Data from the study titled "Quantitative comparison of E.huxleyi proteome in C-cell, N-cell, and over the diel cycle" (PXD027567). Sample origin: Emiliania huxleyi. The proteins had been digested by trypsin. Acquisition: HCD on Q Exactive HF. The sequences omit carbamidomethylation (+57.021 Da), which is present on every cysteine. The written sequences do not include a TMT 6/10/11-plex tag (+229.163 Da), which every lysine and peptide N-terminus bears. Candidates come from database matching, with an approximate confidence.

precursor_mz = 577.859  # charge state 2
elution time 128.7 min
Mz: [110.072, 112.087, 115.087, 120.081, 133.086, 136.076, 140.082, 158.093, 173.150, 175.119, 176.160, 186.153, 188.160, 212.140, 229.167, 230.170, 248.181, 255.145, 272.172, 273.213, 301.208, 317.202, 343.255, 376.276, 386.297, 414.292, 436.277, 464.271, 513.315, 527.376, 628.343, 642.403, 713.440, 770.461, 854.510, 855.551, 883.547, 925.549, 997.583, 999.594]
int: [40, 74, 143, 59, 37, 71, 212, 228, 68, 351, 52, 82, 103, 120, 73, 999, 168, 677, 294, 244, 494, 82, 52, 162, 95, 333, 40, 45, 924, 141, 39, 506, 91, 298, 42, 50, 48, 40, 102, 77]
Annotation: 175.119 = y1 +R | 272.172 = y2 +P | 513.315 = y5 +AGI | 628.343 = y6 +D | 854.510 = y8 +LL | 301.208 = b1 +A | 414.292 = b2 +L | 527.376 = b3 +L | 642.403 = b4 +D | 713.440 = b5 +A | 770.461 = b6 +G | 883.547 = b7 +I | 158.093 = y1-NH3 | 255.145 = y2-NH3 | 273.213 = a1 | 386.297 = a2 | 855.551 = a7 | 112.087 = imm R-NH3 | 230.170 = tag ion
Sequence: ALLDAGIPR
Conf.: confident
Formula: C49[13C]4H92N13[15N]O14; Precursor neutral mass: 1153.703 Da; Order not fixed by the main ion series: none